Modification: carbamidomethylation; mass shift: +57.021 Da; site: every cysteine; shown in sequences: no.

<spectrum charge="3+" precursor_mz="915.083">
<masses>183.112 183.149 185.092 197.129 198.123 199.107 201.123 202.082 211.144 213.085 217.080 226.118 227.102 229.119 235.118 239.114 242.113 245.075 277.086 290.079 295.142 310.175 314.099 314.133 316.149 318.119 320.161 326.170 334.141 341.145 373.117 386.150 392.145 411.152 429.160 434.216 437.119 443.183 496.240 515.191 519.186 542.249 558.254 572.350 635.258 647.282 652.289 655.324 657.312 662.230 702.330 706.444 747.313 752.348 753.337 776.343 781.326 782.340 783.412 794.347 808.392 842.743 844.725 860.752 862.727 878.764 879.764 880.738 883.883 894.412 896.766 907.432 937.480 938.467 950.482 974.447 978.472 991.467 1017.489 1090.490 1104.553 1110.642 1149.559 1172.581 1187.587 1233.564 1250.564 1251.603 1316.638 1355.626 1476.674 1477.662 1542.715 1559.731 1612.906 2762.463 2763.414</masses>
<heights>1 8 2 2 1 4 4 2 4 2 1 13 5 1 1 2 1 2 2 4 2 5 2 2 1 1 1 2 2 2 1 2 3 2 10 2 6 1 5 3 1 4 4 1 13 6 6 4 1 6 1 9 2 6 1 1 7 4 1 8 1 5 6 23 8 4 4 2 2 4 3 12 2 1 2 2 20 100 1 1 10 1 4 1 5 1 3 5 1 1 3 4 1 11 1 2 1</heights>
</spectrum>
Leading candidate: KCGETAFIAPQCEM[Oxidation]IPIEW[Dioxidation]VCR (0.90)
PTMs: oxidation on M14 and dioxidation on W19
Calculated monoisotopic mass: 2742.2274 Da
Explained intensity: 57%
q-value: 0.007
Protein: Bifunctional phosphoribosylaminoimidazole carboxylase/phosphoribosylaminoimidazole succinocarboxamide synthetase (PAICS, P22234)
Protein positions: 80-101
Protein's organism: Homo sapiens
Neutral mass: 2742.227 Da
Stretches of unproven order: K1-A6, P10-E13, V20-R22
Matched peaks: {"internal IP-CO": 183.149, "internal PQ-CO": 198.123, "internal IP": 211.144, "internal PQ": 226.118, "internal EM[Oxidation]": 277.086, "internal CE": 290.079, "y2-NH3+": 318.119, "internal TAF": 320.161, "internal PQC": 386.150, "y3+": 434.216, "internal CEM[Oxidation]": 437.119, "y7++": 496.240, "internal PQCE": 515.191, "internal PIEW[Dioxidation]": 558.254, "y4-NH3+": 635.258, "b6+": 647.282, "y4+": 652.289, "internal PQCEM[Oxidation]": 662.230, "b7-H2O+": 776.343, "y5+": 781.326, "b7+": 794.347, "y6+": 894.412, "b8+": 907.432, "a9+": 950.482, "y7-NH3+": 974.447, "b9+": 978.472, "y7+": 991.467, "y8+": 1104.553, "y9-CH4SO+": 1187.587, "y9-H2O+": 1233.564, "y9+": 1251.603, "y10-CH4SO+": 1316.638}

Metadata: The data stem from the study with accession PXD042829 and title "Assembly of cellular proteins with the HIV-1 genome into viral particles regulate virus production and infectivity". Species of origin: Homo sapiens. Sample details: strain: SupT1; material: Flag immunoprecipitate from cell lysate. The proteins underwent trypsin digestion. Analysis was carried out on Q Exactive. Fragments with a clear isotope pattern were recalculated as singly charged ions.